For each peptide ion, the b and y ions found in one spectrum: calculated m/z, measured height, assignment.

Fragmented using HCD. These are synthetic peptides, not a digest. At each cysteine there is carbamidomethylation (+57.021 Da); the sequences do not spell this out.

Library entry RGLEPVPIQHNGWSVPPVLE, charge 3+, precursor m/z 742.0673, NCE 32
148.06|2781 <y(1)>, 261.14|3950 <y(2)>,
456.26|721 <b(4)>, 457.27|702 <y(4)>,
554.32|10000 <y(5)>, 564.32|525 <b(10)²⁺>,
621.34|1956 <b(11)²⁺>, 649.85|2235 <b(12)²⁺>,
652.38|2083 <b(6)>, 653.39|395 <y(6)>,
742.89|3738 <b(13)²⁺>, 786.41|5112 <b(14)²⁺>,
786.91|2399 <y(14)²⁺>, 835.94|4685 <b(15)²⁺>,
836.45|4182 <y(15)²⁺>, 884.47|1479 <b(16)²⁺>,
884.97|454 <y(16)²⁺>, 982.53|1405 <b(18)²⁺>,
983.52|579 <y(9)>, 990.57|1615 <b(9)>,
1127.63|710 <b(10)>

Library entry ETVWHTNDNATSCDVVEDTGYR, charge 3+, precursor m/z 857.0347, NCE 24
175.12|894 <y(1)>, 395.20|1001 <y(3)>,
496.25|1056 <y(4)>, 549.24|704 <b(9)²⁺>,
584.75|605 <b(10)²⁺>, 607.26|850 <y(10)²⁺>,
611.28|1754 <y(5)>, 635.28|912 <b(11)²⁺>,
740.32|6416 <y(6)>, 816.32|2778 <b(14)²⁺>,
839.39|10000 <y(7)>, 865.86|1165 <b(15)²⁺>,
938.46|2357 <y(8)>, 1027.43|619 <y(18)²⁺>,
1053.48|3210 <y(9)>, 1168.50|1986 <b(10)>,
1213.52|1236 <y(10)>, 1269.55|1616 <b(11)>,
1300.55|2725 <y(11)>

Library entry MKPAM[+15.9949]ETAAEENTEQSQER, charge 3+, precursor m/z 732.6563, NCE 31
175.12|3730 <y(1)>, 260.14|3005 <b(2)>,
304.16|1785 <y(2)>, 432.22|3362 <y(3)>,
519.25|9180 <y(4)>, 647.31|10000 <y(5)>,
775.33|1874 <b(14)²⁺>, 776.35|8833 <y(6)>,
876.40|1609 <b(8)>, 877.40|5835 <y(7)>,
947.43|2756 <b(9)>, 991.44|5835 <y(8)>,
1076.48|2405 <b(10)>, 1120.49|2300 <y(9)>,
1249.53|3269 <y(10)>, 1319.56|2207 <b(12)>

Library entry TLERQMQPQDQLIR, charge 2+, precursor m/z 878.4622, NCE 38
175.12|8433 <y(1)>, 215.14|2141 <b(2)>,
288.20|1077 <y(2)>, 401.29|522 <y(3)>,
500.28|2439 <b(4)>, 529.35|10000 <y(4)>,
628.34|444 <b(5)>, 644.37|472 <y(5)>,
706.88|2205 <y(11)²⁺>, 759.38|1895 <b(6)>,
771.40|410 <y(12)²⁺>, 869.48|8740 <y(7)>,
887.44|7080 <b(7)>, 997.54|1080 <y(8)>,
1112.55|967 <b(9)>, 1128.58|2236 <y(9)>,
1227.58|6963 <b(10)>, 1256.64|1975 <y(10)>,
1355.64|507 <b(11)>, 1468.72|549 <b(12)>

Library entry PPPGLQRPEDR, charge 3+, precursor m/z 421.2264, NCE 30
175.12|1317 <y(1)>, 195.11|288 <b(2)>,
258.62|29 <y(4)²⁺>, 290.15|634 <y(2)>,
400.70|38 <y(6)²⁺>, 457.25|174 <y(7)²⁺>,
462.27|34 <b(5)>, 485.76|1342 <y(8)²⁺>,
516.24|482 <y(4)>, 534.28|10000 <y(9)²⁺>,
544.28|22 <b(10)²⁺>, 582.81|4106 <y(10)²⁺>

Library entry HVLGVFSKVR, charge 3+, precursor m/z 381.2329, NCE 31
175.12|2532 <y(1)>, 201.64|231 <y(3)²⁺>,
237.13|3591 <b(2)>, 245.16|812 <y(4)²⁺>,
274.19|2223 <y(2)>, 318.70|1547 <y(5)²⁺>,
350.22|542 <b(3)>, 368.23|368 <y(6)²⁺>,
396.74|682 <y(7)²⁺>, 402.28|2905 <y(3)>,
407.24|4746 <b(4)>, 453.28|496 <y(8)²⁺>,
489.31|10000 <y(4)>, 506.31|3699 <b(5)>,
636.38|5220 <y(5)>, 653.38|338 <b(6)>,
735.45|316 <y(6)>, 792.47|2180 <y(7)>,
905.56|182 <y(8)>

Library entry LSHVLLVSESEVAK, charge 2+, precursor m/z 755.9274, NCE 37
147.11|2244 <y(1)>, 201.12|624 <b(2)>,
218.15|2703 <y(2)>, 317.22|1393 <y(3)>,
338.18|10000 <b(3)>, 437.25|4199 <b(4)>,
446.26|296 <y(4)>, 533.29|1733 <y(5)>,
533.30|1733 <b(10)²⁺>, 550.33|2678 <b(5)>,
662.34|651 <y(6)>, 663.42|1539 <b(6)>,
749.37|2401 <y(7)>, 762.49|1143 <b(7)>,
848.44|2278 <y(8)>, 961.52|2617 <y(9)>,
1074.60|3350 <y(10)>, 1173.67|1212 <y(11)>

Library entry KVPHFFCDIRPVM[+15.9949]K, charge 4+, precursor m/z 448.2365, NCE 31
147.11|1312 <y(1)>, 228.17|397 <b(2)>,
231.64|739 <b(4)²⁺>, 294.15|581 <y(2)>,
305.18|263 <b(5)²⁺>, 323.69|114 <y(5)²⁺>,
325.22|172 <b(3)>, 378.71|159 <b(6)²⁺>,
380.23|10000 <y(6)²⁺>, 382.19|587 <b(9)³⁺>,
437.74|214 <y(7)²⁺>, 443.55|176 <y(10)³⁺>,
462.28|988 <b(4)>, 466.58|89 <b(11)³⁺>,
489.24|1598 <y(11)³⁺>, 490.27|1044 <y(4)>,
499.60|246 <b(12)³⁺>, 516.24|847 <b(8)²⁺>,
517.76|1588 <y(8)²⁺>, 521.59|2404 <y(12)³⁺>,
548.61|156 <b(13)³⁺>, 554.61|554 <y(13)³⁺>,
591.29|1707 <y(9)²⁺>, 609.35|98 <b(5)>,
646.37|254 <y(5)>, 664.83|1643 <y(10)²⁺>,
699.36|76 <b(11)²⁺>, 733.36|724 <y(11)²⁺>,
748.90|114 <b(12)²⁺>, 756.42|93 <b(6)>,
759.45|278 <y(6)>, 874.48|421 <y(7)>,
1034.51|387 <y(8)>, 1181.58|80 <y(9)>